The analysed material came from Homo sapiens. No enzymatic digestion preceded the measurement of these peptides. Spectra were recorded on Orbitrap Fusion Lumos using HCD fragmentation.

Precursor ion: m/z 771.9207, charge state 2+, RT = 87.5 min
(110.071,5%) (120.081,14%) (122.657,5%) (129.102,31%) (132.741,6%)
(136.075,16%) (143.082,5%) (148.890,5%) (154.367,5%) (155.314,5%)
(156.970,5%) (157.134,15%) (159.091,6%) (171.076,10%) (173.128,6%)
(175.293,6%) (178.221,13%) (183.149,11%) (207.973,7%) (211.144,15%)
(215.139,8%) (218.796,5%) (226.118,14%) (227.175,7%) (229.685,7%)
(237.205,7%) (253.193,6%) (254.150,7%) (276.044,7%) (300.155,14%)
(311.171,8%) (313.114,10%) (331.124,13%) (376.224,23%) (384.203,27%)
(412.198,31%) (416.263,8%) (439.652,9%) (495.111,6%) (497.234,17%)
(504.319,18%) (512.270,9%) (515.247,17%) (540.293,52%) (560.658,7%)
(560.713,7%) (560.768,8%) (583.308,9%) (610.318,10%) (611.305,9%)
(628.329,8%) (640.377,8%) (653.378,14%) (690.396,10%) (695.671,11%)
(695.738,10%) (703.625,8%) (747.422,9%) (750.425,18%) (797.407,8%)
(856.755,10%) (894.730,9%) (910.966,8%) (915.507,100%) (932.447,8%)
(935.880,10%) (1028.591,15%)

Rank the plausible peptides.
ALDNTLPAGWKPLF
Estimated probability: 0.99
Alternative assignments: -

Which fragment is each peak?
120.081 = F immonium, 157.134 = a(2), 159.091 = W immonium, 226.118 = PAG internal, 300.155 = b(3), 313.114 = DNT-H2O internal, 331.124 = DNT internal, 376.224 = y(3), 412.198 = PAGW internal, 497.234 = b(5)-H2O, 504.319 = y(4), 515.247 = b(5), 540.293 = PAGWK internal, 610.318 = b(6)-H2O, 611.305 = b(6)-NH3, 628.329 = b(6), 690.396 = y(5), 747.422 = y(6), 915.507 = y(8), 1028.591 = y(9)

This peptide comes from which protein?
Carbamoyl-phosphate synthase [ammonia], mitochondrial (CPS1, P31327), residues 340 to 353.

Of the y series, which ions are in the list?
y3, y4, y5, y6, y8 and y9.